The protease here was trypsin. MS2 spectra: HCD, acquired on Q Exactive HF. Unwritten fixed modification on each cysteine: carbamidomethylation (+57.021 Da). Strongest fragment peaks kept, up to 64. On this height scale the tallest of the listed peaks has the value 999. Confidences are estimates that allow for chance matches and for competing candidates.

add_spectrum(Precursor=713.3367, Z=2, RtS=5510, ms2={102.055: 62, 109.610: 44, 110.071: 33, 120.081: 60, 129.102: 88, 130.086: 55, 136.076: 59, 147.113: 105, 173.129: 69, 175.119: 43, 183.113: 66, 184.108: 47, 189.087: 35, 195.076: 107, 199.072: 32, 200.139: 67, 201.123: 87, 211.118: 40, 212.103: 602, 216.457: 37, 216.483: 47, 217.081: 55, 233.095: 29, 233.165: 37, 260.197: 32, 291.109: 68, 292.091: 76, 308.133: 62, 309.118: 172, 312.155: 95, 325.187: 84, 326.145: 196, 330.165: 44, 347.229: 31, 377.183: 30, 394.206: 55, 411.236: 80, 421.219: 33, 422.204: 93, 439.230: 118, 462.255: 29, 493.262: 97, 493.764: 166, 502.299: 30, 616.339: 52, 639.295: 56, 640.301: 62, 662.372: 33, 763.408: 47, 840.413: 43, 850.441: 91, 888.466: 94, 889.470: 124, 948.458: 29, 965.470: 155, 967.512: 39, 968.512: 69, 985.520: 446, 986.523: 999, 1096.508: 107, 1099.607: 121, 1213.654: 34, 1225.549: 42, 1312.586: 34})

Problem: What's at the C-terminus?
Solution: K (lysine).

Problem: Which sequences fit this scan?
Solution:
1) LSEMDSFNNQLK (confident, 99%)

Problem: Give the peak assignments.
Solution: 102.055 -> Imm-E; 120.081 -> Imm-F; 129.102 -> y1-H2O; 130.086 -> y1-NH3; 147.113 -> y1; 173.129 -> a2; 183.113 -> b2-H2O; 201.123 -> b2; 260.197 -> y2; 312.155 -> b3-H2O; 330.165 -> b3; 502.299 -> y4; 616.339 -> y5; 763.408 -> y6; 850.441 -> y7; 965.470 -> y8; 1096.508 -> y9; 1225.549 -> y10; 1312.586 -> y11
Likely interfering peptide: NPNLPPETVDSLK (2+), giving 212.103 -> b2; 326.145 -> b3; 347.229 -> y3; 439.230 -> b4; 462.255 -> y4; 662.372 -> y6; 888.466 -> y8; 985.520 -> y9